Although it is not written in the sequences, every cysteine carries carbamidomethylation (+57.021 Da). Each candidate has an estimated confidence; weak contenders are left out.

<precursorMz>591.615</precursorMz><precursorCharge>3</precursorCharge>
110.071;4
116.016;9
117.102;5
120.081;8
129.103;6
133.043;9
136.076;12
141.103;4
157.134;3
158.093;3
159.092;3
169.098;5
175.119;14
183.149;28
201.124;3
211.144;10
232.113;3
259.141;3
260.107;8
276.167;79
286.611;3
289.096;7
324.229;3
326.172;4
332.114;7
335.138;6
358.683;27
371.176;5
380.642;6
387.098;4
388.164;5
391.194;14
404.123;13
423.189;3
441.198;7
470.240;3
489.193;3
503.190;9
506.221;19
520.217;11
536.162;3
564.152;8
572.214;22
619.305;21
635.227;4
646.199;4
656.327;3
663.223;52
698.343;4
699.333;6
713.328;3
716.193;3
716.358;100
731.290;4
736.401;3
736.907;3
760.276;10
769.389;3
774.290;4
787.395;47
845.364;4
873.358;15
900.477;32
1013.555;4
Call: VCQDCPLLAPLN(deam)DTR
Estimated probability: 99%
Formula: C73H121N21O26S2
Monoisotopic mass: 1771.8233 Da
Backbone bonds with an ion: 13 of 14
Protein: Alpha-2-HS-glycoprotein (AHSG, P02765)
Residues the ladder does not order: V1-C2
Labelled peaks: y6 (716.358), y2 (276.167), b5 (663.223), y7 (787.395), y8 (900.477), internal-PL-CO (183.149), y6²⁺ (358.683), y5 (619.305), y4 (506.221), b7 (873.358), y1 (175.119), y3 (391.194), internal-CQD (404.123), internal-PL (211.144), b6 (760.276), b4 (503.190), Imm-C(cam) (133.043), b2 (260.107), internal-CQDC (564.152), internal-PLN(deam)D (441.198), internal-CQ (289.096), y6-NH3 (699.333), b3 (388.164), internal-CPL (371.176), internal-AP (169.098), internal-PLN(deam) (326.172), y9 (1013.555), a5 (635.227), b5-NH3 (646.199), internal-AP-CO (141.103), y6-H2O (698.343), a7 (845.364), y2-NH3 (259.141), a2 (232.113), y4-NH3 (489.193), y1-NH3 (158.093), internal-PLL (324.229), y7-H2O (769.389)

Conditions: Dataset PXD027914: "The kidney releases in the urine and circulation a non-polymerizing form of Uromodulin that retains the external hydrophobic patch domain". The biological source of the sample is Homo sapiens. Experimental condition: material: urine; method: Orbitrap Exploris 480, FAIMS 3 compensation voltages, 180 min gradient. The proteins underwent trypsin digestion. Tandem mass spectra were obtained by HCD.